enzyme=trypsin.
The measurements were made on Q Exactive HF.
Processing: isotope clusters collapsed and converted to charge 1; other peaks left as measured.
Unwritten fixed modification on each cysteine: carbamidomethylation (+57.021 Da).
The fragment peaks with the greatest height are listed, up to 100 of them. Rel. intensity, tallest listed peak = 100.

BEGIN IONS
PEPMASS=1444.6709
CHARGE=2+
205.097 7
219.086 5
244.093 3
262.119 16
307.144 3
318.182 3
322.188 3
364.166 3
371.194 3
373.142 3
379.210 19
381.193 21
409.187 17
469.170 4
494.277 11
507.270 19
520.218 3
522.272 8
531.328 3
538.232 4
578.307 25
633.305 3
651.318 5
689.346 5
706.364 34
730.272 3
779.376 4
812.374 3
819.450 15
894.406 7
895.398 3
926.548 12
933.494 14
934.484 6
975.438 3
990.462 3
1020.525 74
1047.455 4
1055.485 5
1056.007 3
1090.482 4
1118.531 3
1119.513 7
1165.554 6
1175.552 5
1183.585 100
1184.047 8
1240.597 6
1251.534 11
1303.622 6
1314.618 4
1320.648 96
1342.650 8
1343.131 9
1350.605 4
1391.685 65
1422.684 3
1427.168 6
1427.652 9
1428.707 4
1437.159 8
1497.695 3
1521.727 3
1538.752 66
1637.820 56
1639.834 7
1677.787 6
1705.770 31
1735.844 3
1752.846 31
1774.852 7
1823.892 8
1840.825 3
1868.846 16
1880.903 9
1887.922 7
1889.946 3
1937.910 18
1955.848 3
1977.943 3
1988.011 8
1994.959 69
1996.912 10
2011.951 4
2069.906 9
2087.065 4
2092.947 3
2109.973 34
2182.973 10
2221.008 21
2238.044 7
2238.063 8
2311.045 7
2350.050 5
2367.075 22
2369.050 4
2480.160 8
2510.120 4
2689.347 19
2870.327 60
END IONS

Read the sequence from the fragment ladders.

The precursor at m/z 1444.6709, charge 2+, has a neutral mass of 2887.327 Da.

Reading the y ions from the C-terminus, with water plus a proton (19.018) as the start:
y2 322.188: +303.170 = a gap (could be F + R, in either order)
y3 379.210: +57.022 = G
y4 507.270: +128.060 = Q
y5 578.307: +71.037 = A
y6 706.364: +128.057 = Q
y7 819.450: +113.086 = L/I
y8 933.494: +114.044 = N
y9 1020.525: +87.031 = S
y10 1183.585: +163.060 = Y
y11 1320.648: +137.063 = H
y12 1391.685: +71.037 = A
y13 1538.752: +147.067 = F
y14 1637.820: +99.068 = V
y15 1752.846: +115.026 = D
y16 1823.892: +71.046 = A
y17 1880.903: +57.011 = G
y18 1937.910: +57.007 = G
y20 2109.973: +172.063 = a gap (could be D + G, in either order)
y21 2238.044: +128.071 = Q
y22 2367.075: +129.031 = E
y23 2480.160: +113.085 = L/I
How far from the last y ion to MH+? 408.17 = unidentified residues

b series, N-terminal residue first, counted from a proton (1.007):
b2 205.097: +204.090 = a gap (could be F + G, in either order)
b3 262.119: +57.022 = G
b4 409.187: +147.068 = F
b5 522.272: +113.085 = L/I
b6 651.318: +129.046 = E
b7 779.376: +128.058 = Q
b8 894.406: +115.030 = D
b 1251.534: +357.128 = unidentified residues
b 1350.605: +99.071 = V
b 1705.770: +355.165 = unidentified residues
b 1868.846: +163.076 = Y
b 2069.906: +201.060 = a gap (could be N + S, in either order)
b 2182.973: +113.067 = L/I
b 2311.045: +128.072 = Q

From b 894.406, y 1937.910 and the neutral mass: 57.03 = G

From these steps alone: <204.090>GFLEQDGGGADVFAHYSNLQAQG<303.170>. Mass does not tell L from I, so L stands for either.

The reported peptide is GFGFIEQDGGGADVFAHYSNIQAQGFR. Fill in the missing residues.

204.090 = GF (calculated 204.090)
303.170 = FR (calculated 303.170)
Its calculated mass is 2887.331 Da, and the precursor gives 2887.327.

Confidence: very high
Assignments:
mz,ion
205.097,b2
244.093,internal QD
262.119,b3
318.182,internal GFI
322.188,y2
371.194,internal IEQ
379.210,y3
381.193,a4
409.187,b4
494.277,a5
507.270,y4
522.272,b5
578.307,y5
633.305,b6-H2O
651.318,b6
689.346,y6-NH3
706.364,y6
779.376,b7
819.450,y7
894.406,b8
933.494,y8
1020.525,y9
1047.455,b11-H2O
1055.485,y20^2+
1119.513,y21^2+
1183.585,y10
1184.047,y22^2+
1240.597,y23^2+
1251.534,b13
1303.622,y11-NH3
1320.648,y11
1342.650,y25^2+
1350.605,b14
1391.685,y12
1521.727,y13-NH3
1538.752,y13
1637.820,y14
1705.770,b17
1735.844,y15-NH3
1752.846,y15
1823.892,y16
1840.825,a18
1868.846,b18
1880.903,y17
1937.910,y18
1955.848,b19
1977.943,y19-NH3
1994.959,y19
2069.906,b20
2092.947,y20-NH3
2109.973,y20
2182.973,b21
2221.008,y21-NH3
2238.044,y21
2311.045,b22
2350.050,y22-NH3
2367.075,y22
2480.160,y23
2510.120,b24